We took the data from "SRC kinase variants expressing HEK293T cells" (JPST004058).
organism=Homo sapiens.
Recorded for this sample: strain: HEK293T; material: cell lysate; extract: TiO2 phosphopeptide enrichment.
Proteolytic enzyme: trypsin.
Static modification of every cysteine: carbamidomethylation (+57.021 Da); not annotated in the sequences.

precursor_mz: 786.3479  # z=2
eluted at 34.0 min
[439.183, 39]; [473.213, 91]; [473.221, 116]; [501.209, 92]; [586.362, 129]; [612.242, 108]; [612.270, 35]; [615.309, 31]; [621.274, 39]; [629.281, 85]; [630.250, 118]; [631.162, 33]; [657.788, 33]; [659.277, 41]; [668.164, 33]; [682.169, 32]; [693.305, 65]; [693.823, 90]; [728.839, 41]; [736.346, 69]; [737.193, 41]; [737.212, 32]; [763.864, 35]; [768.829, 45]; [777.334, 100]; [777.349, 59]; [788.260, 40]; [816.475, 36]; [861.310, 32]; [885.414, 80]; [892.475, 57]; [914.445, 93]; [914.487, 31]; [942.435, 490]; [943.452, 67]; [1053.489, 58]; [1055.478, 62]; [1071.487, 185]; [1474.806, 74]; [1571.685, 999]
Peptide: GEAGWEGGY(ph)PEIVK (fairly confident)
Modifications: phosphorylation on Y9
Chemical formula: C68H99N16O25P
Precursor error: +6.8 ppm
Backbone bonds with an ion: 6 of 13
Protein's organism: Homo sapiens
Residues the ladder does not order: G1-E2, G8-K14
Matched peaks:
[439.183, 39] none; [473.213, 91] a5+; [473.221, 116] none; [501.209, 92] b5+; [586.362, 129] none; [612.242, 108] b6-H2O+; [612.270, 35] none; [615.309, 31] none; [621.274, 39] none; [629.281, 85] y10++; [630.250, 118] b6+; [631.162, 33] none; [657.788, 33] y11++; [659.277, 41] none; [668.164, 33] none; [682.169, 32] none; [693.305, 65] y12++; [693.823, 90] none; [728.839, 41] none; [736.346, 69] none; [737.193, 41] none; [737.212, 32] none; [763.864, 35] none; [768.829, 45] none; [777.334, 100] precursor-H2O++; [777.349, 59] none; [788.260, 40] none; [816.475, 36] none; [861.310, 32] none; [885.414, 80] y7+; [892.475, 57] none; [914.445, 93] none; [914.487, 31] none; [942.435, 490] y8+; [943.452, 67] none; [1053.489, 58] none; [1055.478, 62] none; [1071.487, 185] y9+; [1474.806, 74] none; [1571.685, 999] precursor+